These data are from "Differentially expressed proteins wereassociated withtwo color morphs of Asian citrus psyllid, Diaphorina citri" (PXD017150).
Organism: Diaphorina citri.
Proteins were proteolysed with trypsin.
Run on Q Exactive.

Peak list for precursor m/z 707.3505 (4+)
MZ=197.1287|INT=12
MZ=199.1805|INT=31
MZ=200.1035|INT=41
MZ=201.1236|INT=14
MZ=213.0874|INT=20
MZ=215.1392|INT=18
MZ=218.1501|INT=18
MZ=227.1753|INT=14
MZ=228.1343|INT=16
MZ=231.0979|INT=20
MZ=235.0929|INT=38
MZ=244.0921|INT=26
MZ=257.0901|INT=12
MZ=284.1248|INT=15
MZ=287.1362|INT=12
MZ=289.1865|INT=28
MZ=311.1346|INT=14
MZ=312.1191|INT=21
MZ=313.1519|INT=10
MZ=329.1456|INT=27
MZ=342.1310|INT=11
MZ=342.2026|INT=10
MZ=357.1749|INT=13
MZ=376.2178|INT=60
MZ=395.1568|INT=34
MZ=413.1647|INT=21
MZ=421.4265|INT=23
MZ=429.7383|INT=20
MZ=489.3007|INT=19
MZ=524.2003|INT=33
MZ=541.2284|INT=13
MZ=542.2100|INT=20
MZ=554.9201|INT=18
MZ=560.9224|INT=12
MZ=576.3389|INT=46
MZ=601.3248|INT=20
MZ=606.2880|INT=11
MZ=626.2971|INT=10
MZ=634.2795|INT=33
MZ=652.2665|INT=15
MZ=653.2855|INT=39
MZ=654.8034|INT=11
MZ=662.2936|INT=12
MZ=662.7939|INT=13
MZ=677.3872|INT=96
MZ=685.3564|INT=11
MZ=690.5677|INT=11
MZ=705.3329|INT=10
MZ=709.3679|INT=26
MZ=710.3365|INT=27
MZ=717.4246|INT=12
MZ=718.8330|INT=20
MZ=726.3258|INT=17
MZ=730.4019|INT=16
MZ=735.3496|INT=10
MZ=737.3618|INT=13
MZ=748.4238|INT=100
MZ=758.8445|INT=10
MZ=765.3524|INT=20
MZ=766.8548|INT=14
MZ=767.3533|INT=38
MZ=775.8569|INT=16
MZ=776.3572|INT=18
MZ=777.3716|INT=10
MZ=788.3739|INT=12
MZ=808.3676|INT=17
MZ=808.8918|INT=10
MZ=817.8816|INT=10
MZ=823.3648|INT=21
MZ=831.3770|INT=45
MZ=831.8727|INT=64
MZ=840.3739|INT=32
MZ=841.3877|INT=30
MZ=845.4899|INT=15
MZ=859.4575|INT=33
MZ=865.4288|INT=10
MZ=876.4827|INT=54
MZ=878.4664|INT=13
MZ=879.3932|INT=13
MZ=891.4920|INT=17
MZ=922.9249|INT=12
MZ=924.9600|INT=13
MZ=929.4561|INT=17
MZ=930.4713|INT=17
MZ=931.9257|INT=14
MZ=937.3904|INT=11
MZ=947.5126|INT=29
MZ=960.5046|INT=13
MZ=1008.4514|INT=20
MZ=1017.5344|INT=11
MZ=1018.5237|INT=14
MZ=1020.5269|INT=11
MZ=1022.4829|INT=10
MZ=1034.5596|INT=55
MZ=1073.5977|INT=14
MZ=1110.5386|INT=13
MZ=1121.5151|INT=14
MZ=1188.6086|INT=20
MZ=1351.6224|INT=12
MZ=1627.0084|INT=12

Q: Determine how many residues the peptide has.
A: 27 residues in total.

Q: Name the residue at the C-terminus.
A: Residue: lysine (K).

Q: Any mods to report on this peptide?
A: No, nothing to report.

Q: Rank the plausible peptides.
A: QAETELADAHEQLNELSAQATSISAAK
Posterior probability: 0.99

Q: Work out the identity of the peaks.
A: {"200.1035": "b2", "201.1236": "y2-NH3", "213.0874": "int. ET-H2O", "218.1501": "y2", "228.1343": "int. LN", "231.0979": "int. ET", "244.0921": "int. NE", "287.1362": "int. SAQ", "289.1865": "y3", "311.1346": "b3-H2O", "312.1191": "b3-NH3", "329.1456": "b3", "357.1749": "int. LNE", "376.2178": "y4", "413.1647": "b4-NH3", "429.7383": "y9-H2O++", "489.3007": "y5", "541.2284": "b5-H2O", "542.2100": "b5-NH3", "576.3389": "y6", "653.2855": "b12-H2O++", "662.2936": "b12++", "662.7939": "b12++ 13C", "677.3872": "y7", "710.3365": "b13-NH3++", "718.8330": "b13++", "726.3258": "b7-NH3", "730.4019": "y8-H2O", "748.4238": "y8", "766.8548": "b14-H2O++", "767.3533": "b14-NH3++", "775.8569": "b14++", "776.3572": "b14++ 13C", "831.3770": "b15-H2O++", "831.8727": "b15-NH3++", "840.3739": "b15++", "859.4575": "y9-NH3", "876.4827": "y9", "930.4713": "y10-NH3", "931.9257": "b17-NH3++", "947.5126": "y10", "1017.5344": "y11-NH3", "1034.5596": "y11"}